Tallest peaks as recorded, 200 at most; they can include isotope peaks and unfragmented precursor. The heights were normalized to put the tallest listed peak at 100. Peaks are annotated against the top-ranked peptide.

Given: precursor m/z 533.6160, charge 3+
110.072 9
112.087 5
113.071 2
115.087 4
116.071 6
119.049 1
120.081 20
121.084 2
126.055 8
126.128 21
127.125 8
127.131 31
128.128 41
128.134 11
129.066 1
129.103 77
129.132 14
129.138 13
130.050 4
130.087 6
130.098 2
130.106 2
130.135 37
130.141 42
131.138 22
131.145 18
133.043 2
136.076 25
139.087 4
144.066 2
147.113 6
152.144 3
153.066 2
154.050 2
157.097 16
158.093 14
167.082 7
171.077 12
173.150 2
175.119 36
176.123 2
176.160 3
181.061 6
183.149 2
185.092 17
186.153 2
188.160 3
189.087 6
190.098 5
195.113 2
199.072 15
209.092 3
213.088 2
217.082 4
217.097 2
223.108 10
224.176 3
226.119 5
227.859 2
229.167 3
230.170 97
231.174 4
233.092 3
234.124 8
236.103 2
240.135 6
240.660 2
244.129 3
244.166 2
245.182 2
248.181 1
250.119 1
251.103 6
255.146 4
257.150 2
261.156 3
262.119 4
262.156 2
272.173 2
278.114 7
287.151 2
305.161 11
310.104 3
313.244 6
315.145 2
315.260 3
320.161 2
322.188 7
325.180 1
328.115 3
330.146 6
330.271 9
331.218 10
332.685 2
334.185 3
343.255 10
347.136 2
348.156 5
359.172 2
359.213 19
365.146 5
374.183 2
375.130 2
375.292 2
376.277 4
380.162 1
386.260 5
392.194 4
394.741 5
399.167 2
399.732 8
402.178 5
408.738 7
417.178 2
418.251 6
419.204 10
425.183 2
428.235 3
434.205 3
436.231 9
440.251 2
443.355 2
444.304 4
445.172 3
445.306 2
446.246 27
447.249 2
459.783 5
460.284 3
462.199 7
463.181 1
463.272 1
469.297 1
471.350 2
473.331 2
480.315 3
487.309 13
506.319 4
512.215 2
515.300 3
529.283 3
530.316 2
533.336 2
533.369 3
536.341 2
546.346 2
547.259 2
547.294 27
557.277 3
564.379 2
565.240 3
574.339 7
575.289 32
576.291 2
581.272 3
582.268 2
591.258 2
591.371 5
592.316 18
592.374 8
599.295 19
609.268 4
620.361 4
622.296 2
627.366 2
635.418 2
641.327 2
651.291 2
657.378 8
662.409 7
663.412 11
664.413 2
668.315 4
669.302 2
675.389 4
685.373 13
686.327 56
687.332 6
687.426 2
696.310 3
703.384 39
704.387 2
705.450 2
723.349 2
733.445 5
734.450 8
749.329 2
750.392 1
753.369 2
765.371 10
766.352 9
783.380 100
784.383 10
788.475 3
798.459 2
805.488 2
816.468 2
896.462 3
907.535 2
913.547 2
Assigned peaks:
783.380  y6
230.170  tag ion
686.327  y5
130.141  tag reporter
128.128  tag reporter
703.384  b4
130.135  tag reporter
175.119  y1
127.131  tag reporter
136.076  Imm-Y
131.138  tag reporter
126.128  tag reporter
120.081  Imm-F
599.295  y4
131.145  tag reporter
185.092  int PS
157.097  int PS-28
199.072  b2-18
158.093  y1-17
129.132  tag reporter
685.373  b4-18
129.138  tag reporter
487.309  int EK(+229.16)
305.161  y2-17
128.134  tag reporter
765.371  y6-18
223.108  int SY-28
419.204  y3-17
784.383  y6+i
436.231  y3
766.352  y6-17
399.732  b5-18^2
234.124  int NF-28
127.125  tag reporter
408.738  b5^2
322.188  y2
462.199  int PSYN
167.082  int PS-18
278.114  int YN
574.339  int SEK(+229.16)
251.103  int SY
330.146  int PSY-18
687.332  y5+i
189.087  a2
112.087  Imm-R-17
365.146  int SYN
348.156  int PSY
262.119  int NF
675.389  a4
609.268  int PSYNF
217.082  b2
392.194  y6^2
668.315  y5-18
231.174  tag ion+i
896.462  y7
788.475  a5
233.092  int SY-18
328.115  b3-18
669.302  y5-17
121.084  Imm-F+i
704.387  b4+i
471.350  int K(+229.16)L
627.366  y8^2
687.426  int SEK(+229.16)L
176.123  y1+i
347.136  int SYN-18
425.183  int YNF
512.215  int SYNF
443.355  int K(+229.16)L-28
816.468  b5
798.459  b5-18
469.297  int EK(+229.16)-18
250.119  int YN-28
Top hit: ESEK(+229.16)LPSYNFR [99%]
Formula: C69[13C]4H112N17[15N]O22 | Calculated mass: 1597.8303 Da | Mass error: -2.6 ppm | Cleavages seen: 9 of 10 | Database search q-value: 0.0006 | Organism: Drosophila melanogaster | Residues whose order the peaks leave open: E1-S2

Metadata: Organism(s): Drosophila melanogaster. Sample details: extract: iPOND streptavidin pull-down of EdU-labelled nascent chromatin; multiplexed conditions: EdU pulse and thymidine chase replicates. Enzyme: trypsin. Ion dissociation was performed by HCD.